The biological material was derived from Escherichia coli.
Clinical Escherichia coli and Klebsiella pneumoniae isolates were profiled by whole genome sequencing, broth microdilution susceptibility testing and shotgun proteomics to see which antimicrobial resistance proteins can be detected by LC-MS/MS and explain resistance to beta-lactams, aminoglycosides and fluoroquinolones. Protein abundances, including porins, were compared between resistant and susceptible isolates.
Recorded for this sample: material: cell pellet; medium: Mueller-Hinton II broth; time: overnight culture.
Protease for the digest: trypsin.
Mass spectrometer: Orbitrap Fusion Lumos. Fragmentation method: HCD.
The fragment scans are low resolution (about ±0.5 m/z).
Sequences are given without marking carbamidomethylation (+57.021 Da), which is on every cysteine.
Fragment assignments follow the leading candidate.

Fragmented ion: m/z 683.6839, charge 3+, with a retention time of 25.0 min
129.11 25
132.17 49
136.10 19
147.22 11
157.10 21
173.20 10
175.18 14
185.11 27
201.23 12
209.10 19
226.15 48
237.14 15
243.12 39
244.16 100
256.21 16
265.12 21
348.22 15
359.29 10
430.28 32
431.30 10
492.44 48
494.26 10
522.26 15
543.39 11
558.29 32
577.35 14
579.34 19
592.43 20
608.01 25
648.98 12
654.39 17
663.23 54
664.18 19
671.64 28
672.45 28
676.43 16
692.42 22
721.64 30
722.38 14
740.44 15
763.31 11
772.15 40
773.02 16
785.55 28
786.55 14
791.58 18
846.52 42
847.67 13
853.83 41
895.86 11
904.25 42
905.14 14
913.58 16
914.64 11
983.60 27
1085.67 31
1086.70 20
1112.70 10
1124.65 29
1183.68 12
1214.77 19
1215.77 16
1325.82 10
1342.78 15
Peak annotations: 175.18: y1 | 359.29: y3 | 430.28: y4 | 558.29: y5 | 785.55: y7 | 913.58: y8 | 1085.67: y10 | 543.39: y10²⁺ | 1214.77: y11 | 608.01: y11²⁺ | 1342.78: y12 | 721.64: y13²⁺ | 772.15: y14²⁺ | 853.83: y15²⁺ | 904.25: y16²⁺ | 243.12: b2 | 157.10: y1-H2O | 654.39: y6-NH3 | 226.15: b2-NH3 | 671.64: y6 or y12²⁺ | 136.10: imm Y | 431.30: y4 iso1 | 786.55: y7 iso1 | 914.64: y8 iso1 | 1086.70: y10 iso1 | 1215.77: y11 iso1
Proposed sequence: NQTYTVQEGDKNLQAIAR, probability 0.99
Formula: C86H141N27O31
Theoretical neutral mass: 2048.0287 Da
Precursor mass error: +0.6 ppm
Explained intensity: 43%
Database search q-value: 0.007
Protein: Probable L,D-transpeptidase YnhG (ynhG, P76193)
Residues: 39-56
Taxon: Escherichia coli
Order taken from the database: N1-Q2, G9-D10, N12-L13, I16-A17